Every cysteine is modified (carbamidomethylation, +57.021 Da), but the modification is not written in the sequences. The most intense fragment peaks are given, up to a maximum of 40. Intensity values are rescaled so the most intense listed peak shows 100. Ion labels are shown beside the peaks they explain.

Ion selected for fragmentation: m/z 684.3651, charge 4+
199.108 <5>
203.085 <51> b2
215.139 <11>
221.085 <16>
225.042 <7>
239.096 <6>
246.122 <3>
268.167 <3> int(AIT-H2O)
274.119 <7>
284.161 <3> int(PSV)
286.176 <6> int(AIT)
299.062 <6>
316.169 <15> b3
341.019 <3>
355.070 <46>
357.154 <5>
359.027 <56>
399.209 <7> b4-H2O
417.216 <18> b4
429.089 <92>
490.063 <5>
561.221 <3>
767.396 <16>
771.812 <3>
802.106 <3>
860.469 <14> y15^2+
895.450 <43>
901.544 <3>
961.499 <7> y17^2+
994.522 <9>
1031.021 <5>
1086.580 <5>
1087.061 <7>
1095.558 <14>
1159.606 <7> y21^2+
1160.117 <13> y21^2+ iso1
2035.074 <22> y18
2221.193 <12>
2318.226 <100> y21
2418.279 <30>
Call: MAITPSVLSDYEKGRRPSPGANFIK
Certainty: fairly high
Modifications: none
Chemical formula: C121H196N34O36S
Monoisotopic mass: 2733.4272 Da
Mass error: +1.5 ppm
Share of listed intensity explained: 39%
Cleavages seen: 6 of 24
Species: Nitrososphaera viennensis
Residues whose order the peaks leave open: M1-A2, P5-V7, S9-D10, Y11-K25

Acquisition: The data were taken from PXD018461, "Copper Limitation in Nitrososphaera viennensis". In terms of species, the sample is from Nitrososphaera viennensis EN76. enzyme=trypsin. Instrument for these spectra: Q Exactive Plus. Processing: isotope clusters collapsed and converted to charge 1; other peaks left as measured.